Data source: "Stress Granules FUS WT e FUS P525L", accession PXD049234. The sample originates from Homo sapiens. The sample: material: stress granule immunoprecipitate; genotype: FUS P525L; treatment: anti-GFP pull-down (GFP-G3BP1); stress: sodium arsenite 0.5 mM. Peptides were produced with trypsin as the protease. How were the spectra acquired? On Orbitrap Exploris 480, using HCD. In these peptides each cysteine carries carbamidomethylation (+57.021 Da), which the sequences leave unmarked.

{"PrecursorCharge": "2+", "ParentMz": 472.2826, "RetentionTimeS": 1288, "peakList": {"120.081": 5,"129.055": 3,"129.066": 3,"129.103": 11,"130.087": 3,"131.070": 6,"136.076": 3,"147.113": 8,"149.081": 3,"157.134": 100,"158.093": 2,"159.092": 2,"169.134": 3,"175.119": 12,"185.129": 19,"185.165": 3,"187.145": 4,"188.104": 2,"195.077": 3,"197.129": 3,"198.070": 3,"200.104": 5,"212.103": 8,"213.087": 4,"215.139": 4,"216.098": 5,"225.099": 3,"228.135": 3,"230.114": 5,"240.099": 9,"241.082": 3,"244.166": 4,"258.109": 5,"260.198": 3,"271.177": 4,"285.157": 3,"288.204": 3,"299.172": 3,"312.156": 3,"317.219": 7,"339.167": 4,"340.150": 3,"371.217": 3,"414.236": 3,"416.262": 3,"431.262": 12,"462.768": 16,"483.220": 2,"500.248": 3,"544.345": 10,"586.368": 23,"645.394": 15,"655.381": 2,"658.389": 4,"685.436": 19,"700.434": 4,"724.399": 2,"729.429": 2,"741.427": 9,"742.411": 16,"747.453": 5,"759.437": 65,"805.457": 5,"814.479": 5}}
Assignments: y(1)-H2O = 129.103 | y(1)-NH3 = 130.087 | y(1) = 147.113 | a(2) = 157.134 | b(2) = 185.129 | internal TL-CO = 187.145 | internal NT-CO = 188.104 | internal TL-H2O = 197.129 | internal TL = 215.139 | internal NT = 216.098 | internal IN = 228.135 | y(2) = 260.198 | a(3) = 271.177 | internal LNG = 285.157 | b(3) = 299.172 | y(3) = 317.219 | y(7)-H2O 2+ = 371.217 | y(4)-NH3 = 414.236 | y(4) = 431.262 | y(5) = 544.345 | y(6) = 645.394 | y(7)-H2O = 741.427 | y(7)-NH3 = 742.411 | y(7) = 759.437
Best candidate: AINTLNGLK [confident]
Monoisotopic mass: 942.5498 Da
Error: +0.9 ppm
Share of listed intensity explained: 61%
Cleavages seen: 7 of 8
From protein: ELAV-like protein 3 (ELAVL3, Q14576)
Observed mass: 942.551 Da